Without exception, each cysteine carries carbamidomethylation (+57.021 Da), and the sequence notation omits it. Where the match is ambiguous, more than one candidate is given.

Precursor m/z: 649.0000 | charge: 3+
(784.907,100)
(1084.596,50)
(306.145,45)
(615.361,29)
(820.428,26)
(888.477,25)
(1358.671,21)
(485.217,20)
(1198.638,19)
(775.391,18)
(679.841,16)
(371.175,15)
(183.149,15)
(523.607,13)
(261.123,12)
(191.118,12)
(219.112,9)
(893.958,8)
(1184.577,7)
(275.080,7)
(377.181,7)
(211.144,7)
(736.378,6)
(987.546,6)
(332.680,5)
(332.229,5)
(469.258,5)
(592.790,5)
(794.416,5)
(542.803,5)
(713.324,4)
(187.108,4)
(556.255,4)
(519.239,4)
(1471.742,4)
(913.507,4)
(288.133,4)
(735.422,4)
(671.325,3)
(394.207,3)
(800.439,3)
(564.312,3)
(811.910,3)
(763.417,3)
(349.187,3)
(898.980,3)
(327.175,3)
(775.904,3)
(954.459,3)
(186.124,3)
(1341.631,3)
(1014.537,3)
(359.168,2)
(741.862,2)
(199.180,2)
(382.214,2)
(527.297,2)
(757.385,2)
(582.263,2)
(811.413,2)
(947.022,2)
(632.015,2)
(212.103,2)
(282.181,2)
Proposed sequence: SAFAPICNPVLCPWGKK
Certainty: 0.99
Formula: C89H137N23O22S2
From protein: S-formylglutathione hydrolase (ESD, P10768)
Location: 170-186
Measured neutral mass: 1943.978 Da
Residues whose order the peaks leave open: S1-A2, P13-W14, G15-K17
Explained peaks:
mz,ion
784.907,y13++
1084.596,y9
306.145,b3
615.361,y5
820.428,y14++
888.477,y7
1358.671,y11
485.217,internal PICN
1198.638,y10
775.391,y6
679.841,y11++
371.175,internal PIC
183.149,internal PI-CO
191.118,internal AF-CO
219.112,internal AF
893.958,y15++
275.080,internal CN
377.181,b4
211.144,internal PI
736.378,y12++
987.546,y8
332.229,y3
469.258,internal PWGK
542.803,y9++
1471.742,y12
288.133,b3-H2O
671.325,y11-NH3++
811.910,y14-NH3++
349.187,a4
186.124,internal GK
1341.631,y11-NH3
359.168,b4-H2O
212.103,internal NP
282.181,internal API

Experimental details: Origin (species): Homo sapiens. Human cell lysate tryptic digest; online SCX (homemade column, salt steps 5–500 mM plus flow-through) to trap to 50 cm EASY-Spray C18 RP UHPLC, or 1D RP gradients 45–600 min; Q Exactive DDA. Experimental condition: run type: fraction series; material: cell lysate tryptic digest; method: 2D SCX-RP UHPLC-MS/MS, long gradients; fraction: SCX 500 mM salt step. Precursors were fragmented using HCD.